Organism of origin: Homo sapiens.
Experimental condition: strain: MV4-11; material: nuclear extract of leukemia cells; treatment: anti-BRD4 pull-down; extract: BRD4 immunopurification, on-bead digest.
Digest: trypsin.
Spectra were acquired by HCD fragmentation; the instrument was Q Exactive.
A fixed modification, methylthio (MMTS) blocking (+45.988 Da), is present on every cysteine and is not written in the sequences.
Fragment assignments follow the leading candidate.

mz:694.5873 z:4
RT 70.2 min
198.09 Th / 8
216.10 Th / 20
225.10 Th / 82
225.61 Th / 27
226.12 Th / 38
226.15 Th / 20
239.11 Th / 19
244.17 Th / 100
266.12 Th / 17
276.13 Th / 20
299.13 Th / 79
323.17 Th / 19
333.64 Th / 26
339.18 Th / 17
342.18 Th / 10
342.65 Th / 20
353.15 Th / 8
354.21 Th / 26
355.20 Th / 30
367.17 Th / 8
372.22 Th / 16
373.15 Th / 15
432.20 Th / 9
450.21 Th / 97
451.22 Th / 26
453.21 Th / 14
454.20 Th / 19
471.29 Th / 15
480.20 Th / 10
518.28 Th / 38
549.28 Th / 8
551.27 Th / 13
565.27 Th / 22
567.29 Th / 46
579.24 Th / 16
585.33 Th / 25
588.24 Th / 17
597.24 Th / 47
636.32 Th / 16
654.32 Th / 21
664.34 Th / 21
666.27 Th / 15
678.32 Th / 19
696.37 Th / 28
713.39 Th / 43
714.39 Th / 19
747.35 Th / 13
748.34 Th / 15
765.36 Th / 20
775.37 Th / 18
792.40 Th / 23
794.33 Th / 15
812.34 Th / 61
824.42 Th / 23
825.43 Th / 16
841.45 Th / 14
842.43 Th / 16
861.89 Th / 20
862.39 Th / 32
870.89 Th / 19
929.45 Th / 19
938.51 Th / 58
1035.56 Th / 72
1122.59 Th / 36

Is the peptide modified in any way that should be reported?
Yes, the following: oxidation on M5.

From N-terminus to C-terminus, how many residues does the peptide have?
Length: 24 residues.

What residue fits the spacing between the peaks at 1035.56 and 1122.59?
The gap comes to 87.03. The residue that fits is serine (S), residue mass 87.03.

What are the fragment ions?
244.17 → y2
450.21 → b4
225.10 → b2
299.13 → b5++
1035.56 → y9
812.34 → b7
938.51 → y8
597.24 → b5
567.29 → internal PQQNV
713.39 → y6
226.12 → internal PQ
518.28 → y9++
1122.59 → y10
862.39 → b15-H2O++ M+1
355.20 → y3-NH3
696.37 → y6-NH3
225.61 → b4++
354.21 → y3-H2O
333.64 → b6-H2O++
585.33 → y5
824.42 → y7-NH3
565.27 → internal PPQQN
664.34 → internal PPQQNV
276.13 → internal QF
216.10 → internal SQ
226.15 → y2-H2O
861.89 → b15-H2O++
342.65 → b6++
870.89 → b15++
239.11 → internal TH
454.20 → internal THQS
323.17 → internal PPQ
588.24 → internal PQM(+15.99)SQ
266.12 → internal HQ
579.24 → b5-H2O
372.22 → y3
373.15 → internal PQM(+15.99)
666.27 → b6-H2O
794.33 → b7-H2O
471.29 → y4
748.34 → b7-CH4SO
841.45 → y7
480.20 → b8++
432.20 → b4-H2O
198.09 → internal SQ-H2O
353.15 → internal HQS
367.17 → internal THQ

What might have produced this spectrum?
#1 HSPQM(+15.99)SQFQSLTHQSPPQQNVQPK, 99%

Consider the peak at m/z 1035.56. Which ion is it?
The signal at m/z 1035.56 corresponds to y9, namely the last 9 residues (PPQQNVQPK), charge 1+.